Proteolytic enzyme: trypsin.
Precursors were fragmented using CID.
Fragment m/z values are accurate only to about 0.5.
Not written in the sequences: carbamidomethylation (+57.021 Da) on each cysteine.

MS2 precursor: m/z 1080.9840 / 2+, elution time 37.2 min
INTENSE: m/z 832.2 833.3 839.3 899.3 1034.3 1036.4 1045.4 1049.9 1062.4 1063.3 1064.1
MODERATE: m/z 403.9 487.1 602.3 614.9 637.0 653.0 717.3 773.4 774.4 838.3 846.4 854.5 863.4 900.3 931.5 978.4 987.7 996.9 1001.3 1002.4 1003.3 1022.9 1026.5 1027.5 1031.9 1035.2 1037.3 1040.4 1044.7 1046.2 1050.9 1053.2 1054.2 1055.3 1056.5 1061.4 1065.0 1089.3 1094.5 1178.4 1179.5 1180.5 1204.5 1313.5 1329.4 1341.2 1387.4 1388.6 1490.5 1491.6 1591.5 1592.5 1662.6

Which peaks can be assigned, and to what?
487.1 is y4, 602.3 is y5, 717.3 is y6, 832.2 is y7, 1002.4 is y9, 1089.3 is y10, 1204.5 is y11, 1490.5 is y14, 1591.5 is y15, 1662.6 is y16, 1329.4 is b14, 1054.2 is b11-H2O, 833.3 is y7 13C, 1055.3 is b11-H2O 13C, 1491.6 is y14 13C, 1592.5 is y15 13C

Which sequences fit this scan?
VAQAEATGNDDSGIDDDLQAR
Confidence in the match: 99%

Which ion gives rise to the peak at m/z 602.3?
That's y5 at m/z 602.3, in other words the last 5 residues (DLQAR), charge 1+.

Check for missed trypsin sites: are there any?
No missed cleavages.

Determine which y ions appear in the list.
y4, y5, y6, y7, y9, y10, y11, y14, y15 and y16.